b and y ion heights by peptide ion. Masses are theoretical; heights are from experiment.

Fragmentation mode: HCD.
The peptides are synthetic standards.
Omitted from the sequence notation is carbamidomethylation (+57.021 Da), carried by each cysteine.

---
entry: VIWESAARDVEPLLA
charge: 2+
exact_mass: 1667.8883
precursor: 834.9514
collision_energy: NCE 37
mz: [203.139, 213.160, 316.223, 399.239, 413.276, 514.762, 528.282, 564.296, 615.314, 628.817, 677.344, 686.351, 757.388, 912.515, 913.489, 983.552, 1028.516, 1054.589, 1127.584, 1141.621, 1256.627, 1270.664, 1353.680, 1456.743, 1466.764]
intensity: [41, 25, 3, 10, 23, 5, 7, 1, 2, 1, 1, 3, 2, 6, 7, 8, 33, 6, 14, 19, 100, 10, 2, 11, 15]
label: ["y2", "b2", "y3", "b3", "y4", "b9(2+)", "b4", "b10(2+)", "b5", "b11(2+)", "b12(2+)", "b6", "b7", "y8", "b8", "y9", "b9", "y10", "b10", "y11", "b11", "y12", "b12", "y13", "b13"]

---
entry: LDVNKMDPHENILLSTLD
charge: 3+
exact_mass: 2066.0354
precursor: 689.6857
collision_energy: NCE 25
mz: [134.045, 229.118, 247.129, 328.187, 348.177, 435.209, 442.230, 548.293, 570.325, 647.298, 701.365, 703.840, 760.382, 816.392, 816.924, 860.440, 910.964, 967.506, 1179.546]
intensity: [9, 4, 42, 1, 7, 8, 3, 3, 2, 7, 2, 49, 100, 48, 68, 23, 37, 4, 1]
label: ["y1", "b2", "y2", "b3", "y3", "y4", "b4", "y5", "b5", "b11(2+)", "b6", "b12(2+)", "b13(2+)", "b7", "b14(2+)", "b15(2+)", "b16(2+)", "b17(2+)", "b10"]

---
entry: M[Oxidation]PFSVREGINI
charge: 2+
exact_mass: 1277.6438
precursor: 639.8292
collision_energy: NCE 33
mz: [132.102, 245.095, 246.145, 392.164, 460.718, 566.311, 574.282, 701.394, 800.462, 887.495, 1033.514, 1034.563, 1131.616]
intensity: [15, 18, 24, 15, 9, 11, 14, 18, 16, 100, 15, 78, 37]
label: ["y1", "b2", "y2", "b3", "b8(2+)", "y10(2+)", "b10(2+)", "y6", "y7", "y8", "b9", "y9", "y10"]

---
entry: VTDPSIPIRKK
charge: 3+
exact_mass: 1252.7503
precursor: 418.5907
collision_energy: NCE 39
mz: [147.113, 201.123, 275.208, 316.150, 321.227, 377.769, 413.203, 421.285, 431.309, 469.811, 500.235, 544.393, 641.446, 754.530, 841.562, 938.615]
intensity: [5, 7, 3, 2, 11, 2, 1, 1, 5, 5, 1, 5, 100, 9, 17, 8]
label: ["y1", "b2", "y2", "b3", "y5(2+)", "y6(2+)", "b4", "y7(2+)", "y3", "y8(2+)", "b5", "y4", "y5", "y6", "y7", "y8"]

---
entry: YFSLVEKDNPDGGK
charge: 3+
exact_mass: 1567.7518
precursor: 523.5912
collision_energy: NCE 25
mz: [147.113, 204.134, 237.121, 261.156, 311.139, 376.183, 398.171, 415.704, 473.235, 480.225, 511.255, 529.759, 586.301, 610.324, 629.817, 702.305, 703.352, 830.400, 959.443, 1058.511]
intensity: [2, 1, 1, 5, 16, 1, 4, 2, 4, 4, 2, 17, 11, 1, 100, 2, 21, 2, 3, 1]
label: ["y1", "y2", "y5(2+)", "y3", "b2", "y4", "b3", "y8(2+)", "y5", "y9(2+)", "b4", "y10(2+)", "y11(2+)", "b5", "y12(2+)", "y7", "y13(2+)", "y8", "y9", "y10"]

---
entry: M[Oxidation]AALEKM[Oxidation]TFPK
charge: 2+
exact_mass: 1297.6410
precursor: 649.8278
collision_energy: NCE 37
mz: [147.113, 219.080, 244.166, 290.117, 384.210, 391.234, 403.201, 448.731, 454.714, 492.282, 505.273, 532.244, 540.792, 576.310, 639.317, 660.339, 767.412, 896.455, 908.422, 1009.539, 1055.490, 1080.576, 1151.613]
intensity: [20, 68, 100, 47, 2, 14, 6, 1, 1, 8, 5, 5, 7, 7, 8, 3, 12, 13, 3, 9, 1, 8, 2]
label: ["y1", "b2", "y2", "b3", "y6(2+)", "y3", "b4", "y7(2+)", "b8(2+)", "y4", "y8(2+)", "b5", "y9(2+)", "y10(2+)", "y5", "b6", "y6", "y7", "b8", "y8", "b9", "y9", "y10"]

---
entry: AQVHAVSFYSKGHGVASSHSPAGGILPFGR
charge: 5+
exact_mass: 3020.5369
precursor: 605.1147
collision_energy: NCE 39
mz: [175.119, 200.103, 232.140, 238.634, 295.176, 299.171, 347.188, 379.209, 436.230, 476.262, 492.785, 507.267, 589.346, 605.304, 606.336, 650.990, 680.001, 693.368, 706.857, 712.352, 735.368, 736.031, 774.045, 784.902, 816.473, 840.436, 863.937, 887.510, 907.453, 975.982, 984.562, 1003.500, 1019.498]
intensity: [12, 21, 8, 25, 2, 4, 1, 25, 11, 100, 1, 11, 9, 6, 8, 2, 4, 4, 1, 2, 2, 1, 1, 1, 3, 1, 1, 2, 2, 1, 3, 2, 1]
label: ["y1", "b2", "y2", "y4(2+)", "y5(2+)", "b3", "b7(2+)", "y3", "b4", "y4", "y10(2+)", "b5", "y5", "b18(3+)", "b6", "b19(3+)", "b20(3+)", "b7", "b13(2+)", "b21(3+)", "b14(2+)", "b22(3+)", "b24(3+)", "b15(2+)", "y8", "b8", "b17(2+)", "y9", "b18(2+)", "b19(2+)", "y10", "b9", "b20(2+)"]